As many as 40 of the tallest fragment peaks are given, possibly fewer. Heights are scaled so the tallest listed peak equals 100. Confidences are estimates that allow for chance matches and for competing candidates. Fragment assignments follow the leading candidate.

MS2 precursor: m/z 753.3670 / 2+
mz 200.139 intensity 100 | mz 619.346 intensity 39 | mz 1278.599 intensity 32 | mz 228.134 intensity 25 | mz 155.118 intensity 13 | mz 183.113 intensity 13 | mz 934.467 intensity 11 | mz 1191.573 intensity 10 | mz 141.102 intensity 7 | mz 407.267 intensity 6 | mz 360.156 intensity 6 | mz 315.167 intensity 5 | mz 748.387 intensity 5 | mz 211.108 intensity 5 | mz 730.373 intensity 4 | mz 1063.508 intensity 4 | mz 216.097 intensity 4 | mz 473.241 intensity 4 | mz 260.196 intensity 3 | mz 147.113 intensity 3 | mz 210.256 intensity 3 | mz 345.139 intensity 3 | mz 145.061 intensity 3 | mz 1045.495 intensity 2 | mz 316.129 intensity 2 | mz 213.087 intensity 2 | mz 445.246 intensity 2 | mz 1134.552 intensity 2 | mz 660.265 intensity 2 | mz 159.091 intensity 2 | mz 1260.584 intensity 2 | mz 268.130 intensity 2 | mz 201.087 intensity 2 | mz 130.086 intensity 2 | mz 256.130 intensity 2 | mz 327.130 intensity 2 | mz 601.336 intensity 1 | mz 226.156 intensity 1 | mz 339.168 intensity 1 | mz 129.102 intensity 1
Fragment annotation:
129.102	y1-H2O
130.086	y1-NH3
145.061	internal SG
147.113	y1
159.091	Imm-W
200.139	a2
201.087	internal AE
211.108	b2-NH3
213.087	internal PD
216.097	internal SGA
228.134	b2
260.196	y2
315.167	b3
316.129	internal EW
345.139	internal SGAE
360.156	internal PDF
407.267	y3
473.241	internal PDFL
601.336	y5-H2O
619.346	y5
730.373	y6-H2O
748.387	y6
934.467	y7
1045.495	y8-H2O
1063.508	y8
1134.552	y9
1191.573	y10
1260.584	y11-H2O
1278.599	y11
Peptide call: NISGAEWEPDFLK
Estimated confidence: 99%
Modified residues: none
Calculated mass: 1504.7198 Da
Error: -0.2 ppm
Matched intensity: 86%
Cleavages seen: 10 of 12
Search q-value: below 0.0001
From protein: Probable 6-phospho-beta-glucosidase (licH, P46320)
Position in protein: 235-247
Measured neutral mass: 1504.719 Da
Residues whose order the peaks leave open: N1-I2, P9-D10

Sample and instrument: The material is from Bacillus subtilis subsp. subtilis str. 168. The sample: strain: 168. Protease used: trypsin. Analysis was carried out on Q Exactive.